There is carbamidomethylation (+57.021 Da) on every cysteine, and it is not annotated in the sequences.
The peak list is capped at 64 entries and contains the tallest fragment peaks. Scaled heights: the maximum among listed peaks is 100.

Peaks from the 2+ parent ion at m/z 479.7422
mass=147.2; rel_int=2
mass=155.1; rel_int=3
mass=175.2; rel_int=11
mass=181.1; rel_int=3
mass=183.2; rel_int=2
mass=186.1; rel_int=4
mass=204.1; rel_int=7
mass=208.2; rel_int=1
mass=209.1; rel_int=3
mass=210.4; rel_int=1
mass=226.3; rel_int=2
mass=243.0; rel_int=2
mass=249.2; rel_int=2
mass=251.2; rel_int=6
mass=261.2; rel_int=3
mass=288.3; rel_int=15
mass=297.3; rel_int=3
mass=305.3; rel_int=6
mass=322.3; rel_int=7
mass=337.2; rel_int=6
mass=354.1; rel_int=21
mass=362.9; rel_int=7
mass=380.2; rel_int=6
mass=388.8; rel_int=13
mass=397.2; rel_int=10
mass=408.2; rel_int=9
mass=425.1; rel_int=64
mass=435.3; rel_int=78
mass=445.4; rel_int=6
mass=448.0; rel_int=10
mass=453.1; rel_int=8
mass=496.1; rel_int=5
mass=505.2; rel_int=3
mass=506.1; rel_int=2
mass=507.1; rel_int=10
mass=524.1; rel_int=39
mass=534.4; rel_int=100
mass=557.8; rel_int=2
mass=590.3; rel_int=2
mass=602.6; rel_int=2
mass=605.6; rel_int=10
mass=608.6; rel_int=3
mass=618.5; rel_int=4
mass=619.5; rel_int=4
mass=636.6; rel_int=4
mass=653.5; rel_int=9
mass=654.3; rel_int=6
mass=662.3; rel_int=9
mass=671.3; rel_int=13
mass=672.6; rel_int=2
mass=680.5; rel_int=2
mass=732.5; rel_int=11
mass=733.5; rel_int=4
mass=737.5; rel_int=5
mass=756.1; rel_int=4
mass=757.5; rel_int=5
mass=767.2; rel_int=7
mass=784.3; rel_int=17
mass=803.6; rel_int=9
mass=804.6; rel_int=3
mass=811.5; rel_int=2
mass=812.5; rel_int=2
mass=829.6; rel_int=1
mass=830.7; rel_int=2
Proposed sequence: [Gln->pyro-Glu]-QANGAVM[Oxidation]IR
Probability correct: 99%
Mods: cyclisation to pyroglutamate on the N-terminus and oxidation on M7
Formula: C39H67N13O13S
Calculated monoisotopic mass: 957.4702 Da
Error: -0.4 ppm
Share of listed intensity explained: 69%
Bonds covered: 7 of 8
Protein match: Polyribonucleotide nucleotidyltransferase (pnp, P50849)
Residues: 27-35
Residues whose order the peaks leave open: Q1-A2
Fragment ions: 534.4 is y4, 435.3 is y3, 425.1 is b5, 524.1 is b6, 354.1 is b4, 784.3 is b8, 288.3 is y2, 388.8 is y7^2+, 671.3 is b7, 175.2 is y1, 507.1 is b6-NH3, 397.2 is a5, 605.6 is y5, 662.3 is y6, 408.2 is b5-NH3, 337.2 is b4-NH3, 297.3 is b3, 155.1 is a2

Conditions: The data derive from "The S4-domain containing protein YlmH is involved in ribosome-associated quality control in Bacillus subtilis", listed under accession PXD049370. The sample derives from Bacillus subtilis subsp. subtilis str. 168. Proteins were proteolysed with trypsin. The experiment used Q Exactive Plus as its mass spectrometer. Expect fragment mass errors of up to 0.5 m/z.